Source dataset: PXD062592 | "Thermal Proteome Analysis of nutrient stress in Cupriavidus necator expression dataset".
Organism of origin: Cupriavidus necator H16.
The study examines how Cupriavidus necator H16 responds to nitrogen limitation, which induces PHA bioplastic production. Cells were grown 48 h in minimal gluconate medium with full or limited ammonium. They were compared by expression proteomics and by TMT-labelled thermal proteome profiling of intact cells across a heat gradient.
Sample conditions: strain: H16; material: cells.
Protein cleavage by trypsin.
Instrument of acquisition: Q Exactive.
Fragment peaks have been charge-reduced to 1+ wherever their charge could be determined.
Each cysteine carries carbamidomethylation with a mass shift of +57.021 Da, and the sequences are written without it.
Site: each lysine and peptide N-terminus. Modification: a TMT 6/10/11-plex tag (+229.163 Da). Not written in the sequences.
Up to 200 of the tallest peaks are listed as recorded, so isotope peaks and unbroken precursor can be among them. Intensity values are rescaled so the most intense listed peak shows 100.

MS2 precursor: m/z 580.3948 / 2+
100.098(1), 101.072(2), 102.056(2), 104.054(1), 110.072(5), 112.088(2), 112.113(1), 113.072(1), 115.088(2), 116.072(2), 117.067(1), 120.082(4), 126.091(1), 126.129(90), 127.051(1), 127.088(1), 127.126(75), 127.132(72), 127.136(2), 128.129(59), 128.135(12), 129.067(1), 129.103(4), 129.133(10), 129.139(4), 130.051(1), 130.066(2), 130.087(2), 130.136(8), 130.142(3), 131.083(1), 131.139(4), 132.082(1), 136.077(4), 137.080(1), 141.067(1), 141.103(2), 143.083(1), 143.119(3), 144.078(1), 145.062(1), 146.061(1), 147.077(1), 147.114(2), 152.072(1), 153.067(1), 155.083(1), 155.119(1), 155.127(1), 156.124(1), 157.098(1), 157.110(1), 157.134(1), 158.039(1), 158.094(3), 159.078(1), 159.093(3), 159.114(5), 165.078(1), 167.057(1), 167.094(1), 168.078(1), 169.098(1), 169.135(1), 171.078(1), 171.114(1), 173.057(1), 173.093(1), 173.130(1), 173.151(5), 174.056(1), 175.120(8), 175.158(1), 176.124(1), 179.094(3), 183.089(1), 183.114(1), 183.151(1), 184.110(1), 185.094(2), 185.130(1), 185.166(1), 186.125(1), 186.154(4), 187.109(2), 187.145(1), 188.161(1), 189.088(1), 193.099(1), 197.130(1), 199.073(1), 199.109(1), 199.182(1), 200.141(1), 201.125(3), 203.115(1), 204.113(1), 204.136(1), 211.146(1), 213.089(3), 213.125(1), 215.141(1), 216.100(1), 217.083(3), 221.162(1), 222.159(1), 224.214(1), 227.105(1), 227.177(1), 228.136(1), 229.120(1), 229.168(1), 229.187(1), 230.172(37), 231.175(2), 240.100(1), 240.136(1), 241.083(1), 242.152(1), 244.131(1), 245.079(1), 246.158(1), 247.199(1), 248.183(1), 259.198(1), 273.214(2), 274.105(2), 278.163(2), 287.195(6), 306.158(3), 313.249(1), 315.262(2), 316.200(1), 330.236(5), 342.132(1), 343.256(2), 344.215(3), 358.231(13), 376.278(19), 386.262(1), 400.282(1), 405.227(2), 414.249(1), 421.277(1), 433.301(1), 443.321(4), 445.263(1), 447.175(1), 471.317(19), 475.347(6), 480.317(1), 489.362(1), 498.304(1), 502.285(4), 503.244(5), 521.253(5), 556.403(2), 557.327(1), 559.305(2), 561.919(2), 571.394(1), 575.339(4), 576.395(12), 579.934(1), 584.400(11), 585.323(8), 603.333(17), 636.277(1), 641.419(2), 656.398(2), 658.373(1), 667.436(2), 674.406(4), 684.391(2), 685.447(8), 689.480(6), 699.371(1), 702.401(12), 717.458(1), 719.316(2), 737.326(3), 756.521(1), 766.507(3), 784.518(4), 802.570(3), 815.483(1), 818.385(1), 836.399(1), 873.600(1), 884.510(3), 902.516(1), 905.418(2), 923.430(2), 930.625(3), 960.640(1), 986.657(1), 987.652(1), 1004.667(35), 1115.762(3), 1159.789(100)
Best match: GALITVK, probability 0.99
Modified residues: only the fixed ones | Chemical formula: C48[13C]8H100N10[15N]2O13 | Error: +0.7 ppm | Explained intensity: 66% | Backbone bonds with an ion: 6 of 6 | Stretches of unproven order: none
Peak labels: 126.129 reporter, 127.126 reporter, 127.132 reporter, 127.136 reporter, 128.129 reporter, 128.135 reporter, 129.133 reporter, 129.139 reporter, 130.136 reporter, 130.142 reporter, 131.139 reporter, 230.172 intact tag, 231.175 intact tag M+1, 259.198 a1, 287.195 b1, 330.236 a2, 358.231 b2, 376.278 y1, 443.321 a3, 471.317 b3, 475.347 y2, 556.403 a4, 571.394 parent-H2O 2+, 576.395 y3, 584.400 b4, 667.436 b5-H2O, 685.447 b5, 689.480 y4, 756.521 a6, 766.507 b6-H2O, 784.518 b6, 802.570 y5, 873.600 y6, 1159.789 parent